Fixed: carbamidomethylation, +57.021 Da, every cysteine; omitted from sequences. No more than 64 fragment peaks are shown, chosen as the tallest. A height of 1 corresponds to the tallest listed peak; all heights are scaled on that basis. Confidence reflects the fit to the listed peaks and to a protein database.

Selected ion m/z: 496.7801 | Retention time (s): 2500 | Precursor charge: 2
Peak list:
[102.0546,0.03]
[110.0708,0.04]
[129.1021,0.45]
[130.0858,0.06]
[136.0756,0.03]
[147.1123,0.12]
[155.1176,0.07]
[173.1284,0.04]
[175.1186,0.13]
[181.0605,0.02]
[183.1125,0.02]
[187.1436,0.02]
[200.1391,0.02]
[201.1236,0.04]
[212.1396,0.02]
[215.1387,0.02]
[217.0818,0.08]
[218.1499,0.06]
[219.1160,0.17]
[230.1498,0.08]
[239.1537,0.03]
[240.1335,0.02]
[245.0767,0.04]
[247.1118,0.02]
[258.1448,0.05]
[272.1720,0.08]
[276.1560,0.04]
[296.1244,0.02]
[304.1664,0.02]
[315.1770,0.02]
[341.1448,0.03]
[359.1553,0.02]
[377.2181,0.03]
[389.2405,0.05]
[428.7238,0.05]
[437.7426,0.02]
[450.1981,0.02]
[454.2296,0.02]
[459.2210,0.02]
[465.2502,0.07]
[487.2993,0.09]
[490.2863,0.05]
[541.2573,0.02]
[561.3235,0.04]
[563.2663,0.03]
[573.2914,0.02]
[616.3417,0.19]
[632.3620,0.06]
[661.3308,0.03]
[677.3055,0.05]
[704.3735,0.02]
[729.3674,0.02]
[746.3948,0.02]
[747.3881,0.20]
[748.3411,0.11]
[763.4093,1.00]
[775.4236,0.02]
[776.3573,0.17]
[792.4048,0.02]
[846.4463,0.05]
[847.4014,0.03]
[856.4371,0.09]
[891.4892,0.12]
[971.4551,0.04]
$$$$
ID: TKFEQALR
Posterior probability: 99%
Modified residues: none
Molecular formula: C44H73N13O13
Error: +0.6 ppm
Intensity explained: 34%
Protein: Uncharacterized protein (g.23177, A0A1B6F2U8)
Measured neutral mass: 991.546 Da
Marked peaks: 102.0546 (immonium E) | 175.1186 (y1) | 212.1396 (b2-18) | 230.1498 (b2) | 377.2181 (b3) | 437.7426 (y7-17^2) | 487.2993 (y4) | 616.3417 (y5) | 763.4093 (y6)

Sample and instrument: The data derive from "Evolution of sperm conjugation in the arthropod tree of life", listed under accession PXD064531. Experimental condition: organism: Cuerna striata; material: spermatostyles (pooled from several males); extract: SDS-PAGE gel slice, in-gel tryptic digest; fraction: gel slice 2. Enzyme used for proteolysis: trypsin. MS/MS acquired on Orbitrap Fusion Lumos.